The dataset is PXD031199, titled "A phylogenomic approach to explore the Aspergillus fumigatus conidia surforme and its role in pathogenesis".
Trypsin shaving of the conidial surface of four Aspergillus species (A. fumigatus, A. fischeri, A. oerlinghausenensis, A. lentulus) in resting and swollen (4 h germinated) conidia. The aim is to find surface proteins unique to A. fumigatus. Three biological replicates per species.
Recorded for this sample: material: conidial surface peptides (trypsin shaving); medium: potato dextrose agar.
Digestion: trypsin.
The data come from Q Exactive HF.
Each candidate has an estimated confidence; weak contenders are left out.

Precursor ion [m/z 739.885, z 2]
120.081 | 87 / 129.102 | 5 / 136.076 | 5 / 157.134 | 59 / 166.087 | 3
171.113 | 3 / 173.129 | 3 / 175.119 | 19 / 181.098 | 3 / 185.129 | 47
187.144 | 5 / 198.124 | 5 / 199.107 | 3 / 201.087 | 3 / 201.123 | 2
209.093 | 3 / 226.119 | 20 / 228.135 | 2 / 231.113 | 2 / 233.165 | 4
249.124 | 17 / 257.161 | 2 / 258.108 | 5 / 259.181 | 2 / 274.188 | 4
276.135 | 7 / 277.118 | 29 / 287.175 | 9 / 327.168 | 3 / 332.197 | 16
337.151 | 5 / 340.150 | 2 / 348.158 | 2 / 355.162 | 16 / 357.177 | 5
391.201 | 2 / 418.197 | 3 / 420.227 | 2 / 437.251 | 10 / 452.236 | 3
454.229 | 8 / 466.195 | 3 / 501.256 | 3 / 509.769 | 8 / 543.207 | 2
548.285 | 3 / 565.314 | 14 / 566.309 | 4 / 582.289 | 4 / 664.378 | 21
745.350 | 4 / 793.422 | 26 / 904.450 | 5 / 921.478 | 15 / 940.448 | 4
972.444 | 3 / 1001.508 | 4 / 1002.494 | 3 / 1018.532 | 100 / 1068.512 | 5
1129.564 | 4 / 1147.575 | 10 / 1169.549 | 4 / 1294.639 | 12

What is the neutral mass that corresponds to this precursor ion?
1477.755 Da, i.e. (m/z − 1.00728) × 2.

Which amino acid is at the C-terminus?
Arginine, R.

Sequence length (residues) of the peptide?
It contains 12 residues.

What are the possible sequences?
AIFEPQEVQYVR
Estimated probability: 0.99

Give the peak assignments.
  120.08 immonium F
  136.08 immonium Y
  157.13 a2
  175.12 y1
  185.13 b2
  198.12 internal PQ-CO
  226.12 internal PQ
  228.14 internal VQ
  249.12 internal FE-CO
  257.16 y2-NH3
  258.11 internal QE
  274.19 y2
  277.12 internal FE
  332.20 b3
  337.15 internal EPQ-H2O
  355.16 internal EPQ
  357.18 internal QEV
  391.20 internal VQY
  420.23 y3-NH3
  437.25 y3
  452.24 y7-H2O++
  454.23 internal PQEV
  501.26 y8-NH3++
  509.77 y8++
  548.29 y4-NH3
  565.31 y4
  582.29 internal PQEVQ
  664.38 y5
  745.35 internal PQEVQY
  793.42 y6
  904.45 y7-NH3
  921.48 y7
  1001.51 y8-NH3
  1018.53 y8
  1129.56 y9-H2O
  1147.58 y9
  1294.64 y10

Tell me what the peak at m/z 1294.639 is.
Peak m/z 1294.639 -> y10: the last 10 residues (FEPQEVQYVR), charge 1+.

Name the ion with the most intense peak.
For m/z 1018.532, the assignment is y8: the last 8 residues (PQEVQYVR), charge 1+.

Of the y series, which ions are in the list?
y1, y2, y3, y4, y5, y6, y7, y8, y9 and y10.

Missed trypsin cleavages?
None present.